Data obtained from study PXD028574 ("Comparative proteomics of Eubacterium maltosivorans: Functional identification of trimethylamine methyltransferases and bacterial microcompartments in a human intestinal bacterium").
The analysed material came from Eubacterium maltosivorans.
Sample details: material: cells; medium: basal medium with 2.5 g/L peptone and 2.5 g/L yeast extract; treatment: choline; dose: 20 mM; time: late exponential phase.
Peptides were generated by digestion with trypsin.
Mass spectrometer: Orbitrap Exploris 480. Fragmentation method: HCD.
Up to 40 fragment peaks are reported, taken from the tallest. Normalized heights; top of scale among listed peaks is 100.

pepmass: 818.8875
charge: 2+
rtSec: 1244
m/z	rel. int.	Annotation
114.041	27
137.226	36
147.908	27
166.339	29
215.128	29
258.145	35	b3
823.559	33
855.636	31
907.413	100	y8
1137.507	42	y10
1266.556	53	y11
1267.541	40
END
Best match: VASIEETPDDAFSQK
Confidence: 0.90
Modifications: none
Explained intensity: 48%
Bonds covered: 4 of 14
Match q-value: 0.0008
Source protein: PTS glucose transporter subunit IIA (CPZ25_020425, A0A4P9CF28)
Residues: 605-619
Neutral mass: 1635.760 Da
Residues the ladder does not order: V1-S3, E6-T7, P8-K15